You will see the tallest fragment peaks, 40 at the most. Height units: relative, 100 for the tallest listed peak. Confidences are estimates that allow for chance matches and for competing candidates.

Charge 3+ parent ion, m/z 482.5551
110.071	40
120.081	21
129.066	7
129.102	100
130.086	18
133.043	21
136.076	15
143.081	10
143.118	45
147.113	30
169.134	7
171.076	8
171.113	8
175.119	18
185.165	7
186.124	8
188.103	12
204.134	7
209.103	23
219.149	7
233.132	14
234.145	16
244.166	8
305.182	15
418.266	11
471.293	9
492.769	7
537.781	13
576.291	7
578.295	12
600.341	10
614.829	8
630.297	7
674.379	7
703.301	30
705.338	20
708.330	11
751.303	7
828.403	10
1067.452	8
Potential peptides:
- GIAHAEEC(+57.02)C(+57.02)LASK (99%)
Elemental formula: C58H96N18O21S2; Theoretical neutral mass: 1444.6439 Da; Precursor neutral mass: 1444.643 Da
Labelled peaks: y1 = 147.113; y2 = 234.145; y3 = 305.182; y4 = 418.266; y5 = 578.295; y9 = 1067.452; b2 = 171.113; b7 = 708.330; y1-H2O = 129.102; y1-NH3 = 130.086; a2 = 143.118; Imm-H = 110.071; Imm-C(cam) = 133.043

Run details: enzyme=trypsin. Measured on Orbitrap Exploris 480 (HCD).